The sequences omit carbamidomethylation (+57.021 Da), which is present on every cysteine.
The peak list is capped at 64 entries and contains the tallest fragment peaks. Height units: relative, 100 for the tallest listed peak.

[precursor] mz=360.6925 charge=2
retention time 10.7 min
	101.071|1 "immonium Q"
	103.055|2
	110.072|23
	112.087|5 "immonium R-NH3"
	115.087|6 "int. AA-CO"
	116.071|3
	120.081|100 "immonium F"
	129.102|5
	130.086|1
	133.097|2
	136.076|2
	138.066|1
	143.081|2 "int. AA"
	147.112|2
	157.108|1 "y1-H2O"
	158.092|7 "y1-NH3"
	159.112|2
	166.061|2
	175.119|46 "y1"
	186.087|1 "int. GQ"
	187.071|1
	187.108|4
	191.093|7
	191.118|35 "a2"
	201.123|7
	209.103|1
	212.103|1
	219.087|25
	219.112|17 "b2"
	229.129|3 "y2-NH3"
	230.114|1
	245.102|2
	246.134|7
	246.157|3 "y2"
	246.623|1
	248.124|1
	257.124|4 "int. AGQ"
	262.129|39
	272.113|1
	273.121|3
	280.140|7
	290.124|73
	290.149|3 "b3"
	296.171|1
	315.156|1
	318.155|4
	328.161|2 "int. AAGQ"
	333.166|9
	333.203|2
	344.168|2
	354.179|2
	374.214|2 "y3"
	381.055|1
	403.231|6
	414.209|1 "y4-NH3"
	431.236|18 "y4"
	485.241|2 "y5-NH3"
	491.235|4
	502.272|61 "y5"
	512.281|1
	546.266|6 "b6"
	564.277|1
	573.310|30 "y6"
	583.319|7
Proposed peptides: {"FAAGQAR": 0.99}
Modified residues: none | Formula: C31H49N11O9 | Calculated monoisotopic mass: 719.3715 Da | Precursor error: -1.4 ppm | Share of listed intensity explained: 57% | Bonds covered: 6 of 6 | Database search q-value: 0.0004 | From protein: Methyltransferase domain-containing protein (AXG93_2817s1200, A0A176W4D4) | Location: 88-94 | Precursor neutral mass: 719.370 Da

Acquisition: This one is from Marchantia polymorpha. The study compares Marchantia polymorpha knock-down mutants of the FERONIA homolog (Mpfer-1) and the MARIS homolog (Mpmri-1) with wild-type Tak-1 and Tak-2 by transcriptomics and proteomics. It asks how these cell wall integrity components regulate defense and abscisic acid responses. Protease for the digest: trypsin. Acquisition: HCD on Q Exactive Plus.